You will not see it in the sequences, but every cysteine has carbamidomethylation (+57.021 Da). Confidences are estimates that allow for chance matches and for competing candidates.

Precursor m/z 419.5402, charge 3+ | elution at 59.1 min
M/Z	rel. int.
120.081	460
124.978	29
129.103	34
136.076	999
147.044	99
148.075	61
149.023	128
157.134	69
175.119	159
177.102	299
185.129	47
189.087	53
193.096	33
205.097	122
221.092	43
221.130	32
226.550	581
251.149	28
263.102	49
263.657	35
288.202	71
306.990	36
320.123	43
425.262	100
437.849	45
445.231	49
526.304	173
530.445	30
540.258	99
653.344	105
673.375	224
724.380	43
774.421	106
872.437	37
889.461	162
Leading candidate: YGFDTFTHLR
Confidence in the match: high, 99%
PTMs: none
Chemical formula: C59H81N15O16
Calculated mass: 1255.5986 Da
Precursor mass error: +0.2 ppm
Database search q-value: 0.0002
Source protein: Aldehyde dehydrogenase (FOMPIDRAFT_1055749, S8F429)
Location: 429-438
Precursor neutral mass: 1255.599 Da
Interpreted peaks:
136.08,immonium Y
120.08,immonium F
177.10,internal GF-CO
673.38,y5
526.30,y4
889.46,y7
175.12,y1
205.10,internal GF
774.42,y6
425.26,y3
288.20,y2
445.23,y7^2
263.10,internal FD
320.12,internal GFD
221.09,b2
872.44,y7-NH3
263.66,y4^2
193.10,a2
251.15,internal HL

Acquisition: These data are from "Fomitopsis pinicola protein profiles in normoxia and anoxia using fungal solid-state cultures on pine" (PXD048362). The sample material stems from Fomitopsis pinicola. The digesting enzyme was trypsin. Acquired on Orbitrap Exploris 480.